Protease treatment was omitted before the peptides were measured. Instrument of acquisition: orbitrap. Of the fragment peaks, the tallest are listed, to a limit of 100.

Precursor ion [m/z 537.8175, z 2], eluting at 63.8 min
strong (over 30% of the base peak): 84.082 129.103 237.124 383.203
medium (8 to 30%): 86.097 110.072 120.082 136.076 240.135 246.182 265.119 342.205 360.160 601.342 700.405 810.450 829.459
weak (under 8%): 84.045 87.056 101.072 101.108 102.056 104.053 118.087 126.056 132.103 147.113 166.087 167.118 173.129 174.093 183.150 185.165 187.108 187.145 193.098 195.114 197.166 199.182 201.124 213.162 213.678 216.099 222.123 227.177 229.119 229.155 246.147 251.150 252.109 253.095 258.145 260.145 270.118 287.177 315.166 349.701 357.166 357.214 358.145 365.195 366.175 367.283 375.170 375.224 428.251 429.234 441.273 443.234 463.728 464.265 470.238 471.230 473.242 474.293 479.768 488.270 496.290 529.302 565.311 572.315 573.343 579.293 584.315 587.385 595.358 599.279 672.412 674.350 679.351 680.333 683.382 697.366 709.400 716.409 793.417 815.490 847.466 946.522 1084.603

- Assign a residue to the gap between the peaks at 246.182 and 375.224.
  Between the peaks lies a gap of 129.042, matching glutamate (E), for which the residue mass is 129.043.

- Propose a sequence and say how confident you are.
  1. KMDLLVEKV [99%]

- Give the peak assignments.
  84.05 immonium E-H2O, 84.08 immonium K-NH3, 86.10 immonium L/I, 101.11 a1, 102.06 immonium E, 104.05 immonium M, 118.09 y1, 229.16 y2-NH3, 246.18 y2, 260.15 b2, 357.17 b3-H2O, 357.21 y3-H2O, 358.15 b3-NH3, 375.17 b3, 375.22 y3, 470.24 b4-H2O, 471.23 b4-NH3, 474.29 y4, 529.30 precursor-NH3++, 573.34 a5, 584.32 b5-NH3, 587.39 y5, 601.34 b5, 672.41 a6, 683.38 b6-NH3, 700.41 b6, 815.49 y7, 829.46 b7, 946.52 y8

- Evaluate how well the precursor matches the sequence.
  Theoretical m/z = 537.8150, thus error = +4.6 ppm.